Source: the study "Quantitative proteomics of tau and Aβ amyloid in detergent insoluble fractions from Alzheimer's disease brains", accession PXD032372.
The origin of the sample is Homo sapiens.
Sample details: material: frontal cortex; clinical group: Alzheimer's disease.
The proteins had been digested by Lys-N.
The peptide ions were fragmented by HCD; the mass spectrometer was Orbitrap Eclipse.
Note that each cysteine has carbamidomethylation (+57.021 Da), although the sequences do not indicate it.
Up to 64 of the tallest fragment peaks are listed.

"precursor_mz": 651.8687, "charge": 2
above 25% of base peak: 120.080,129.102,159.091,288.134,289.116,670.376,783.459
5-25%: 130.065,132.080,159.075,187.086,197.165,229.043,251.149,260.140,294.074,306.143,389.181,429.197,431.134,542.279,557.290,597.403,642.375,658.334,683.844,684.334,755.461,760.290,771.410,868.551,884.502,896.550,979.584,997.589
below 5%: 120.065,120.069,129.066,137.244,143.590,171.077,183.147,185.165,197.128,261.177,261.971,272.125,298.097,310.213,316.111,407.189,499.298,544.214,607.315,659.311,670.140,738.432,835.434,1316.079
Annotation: 159.091 -> Imm-W | 783.459 -> b7 | 670.376 -> b6 | 288.134 -> y2-H2O | 896.550 -> b8 | 979.584 -> b9-H2O | 306.143 -> y2 | 997.589 -> b9 | 429.197 -> int. IDEA | 557.290 -> b5 | 755.461 -> a7 | 868.551 -> a8 | 389.181 -> y3-H2O | 120.065 -> y1 | 407.189 -> y3 | 316.111 -> int. DEA | 499.298 -> b9++
Top hit: KIDEAILITWT
Chance of being right: 99%
Elemental formula: C61H99N13O18
Monoisotopic mass: 1301.7231 Da
Share of listed intensity explained: 50%
Cleavages seen: 6 of 10
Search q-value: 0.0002
From protein: Hexokinase-1 (HK1, P19367)
Location: 162-172
Protein's organism: Homo sapiens
Precursor neutral mass: 1301.723 Da
Order taken from the database: K1-A5